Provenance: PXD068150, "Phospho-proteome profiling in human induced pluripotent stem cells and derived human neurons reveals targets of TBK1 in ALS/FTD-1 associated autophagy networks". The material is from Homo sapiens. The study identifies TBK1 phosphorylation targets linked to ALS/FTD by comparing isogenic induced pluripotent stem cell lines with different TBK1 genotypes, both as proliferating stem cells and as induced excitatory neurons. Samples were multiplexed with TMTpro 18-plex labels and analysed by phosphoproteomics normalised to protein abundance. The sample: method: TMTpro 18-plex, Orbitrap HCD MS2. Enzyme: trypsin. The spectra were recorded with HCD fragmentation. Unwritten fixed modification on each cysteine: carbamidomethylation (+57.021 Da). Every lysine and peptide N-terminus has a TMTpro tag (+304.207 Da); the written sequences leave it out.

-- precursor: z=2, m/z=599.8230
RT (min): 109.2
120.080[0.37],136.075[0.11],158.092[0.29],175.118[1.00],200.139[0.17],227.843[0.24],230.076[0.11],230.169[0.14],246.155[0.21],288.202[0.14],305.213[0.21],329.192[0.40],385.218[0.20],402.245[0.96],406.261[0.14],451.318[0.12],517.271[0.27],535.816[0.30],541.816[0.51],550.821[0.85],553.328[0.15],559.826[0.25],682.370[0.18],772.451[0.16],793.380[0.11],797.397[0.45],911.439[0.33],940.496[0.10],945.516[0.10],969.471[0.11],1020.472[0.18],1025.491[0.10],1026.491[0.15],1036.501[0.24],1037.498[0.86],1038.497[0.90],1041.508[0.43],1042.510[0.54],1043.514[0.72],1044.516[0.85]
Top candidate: TFEDNIR
Match probability: 0.99
Could also be: none in contention
Modifications: only the fixed ones | Chemical formula: C46[13C]7H84N12[15N]2O17 | Mass error: +0.0 ppm | Matched intensity: 35% | Bond coverage: 6 of 6 | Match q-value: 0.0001 | Source protein: Crooked neck-like protein 1 (CRNKL1, Q9BZJ0) | Location: 230-236 | Precursor neutral mass: 1197.631 Da | Order not fixed by the main ion series: none
What each peak is: 175.118 [y1] | 288.202 [y2] | 402.245 [y3] | 517.271 [y4] | 793.380 [y6] | 406.261 [b1] | 553.328 [b2] | 682.370 [b3] | 797.397 [b4] | 911.439 [b5] | 158.092 [y1-NH3] | 385.218 [y3-NH3] | 120.080 [imm(F)] | 305.213 [whole tag]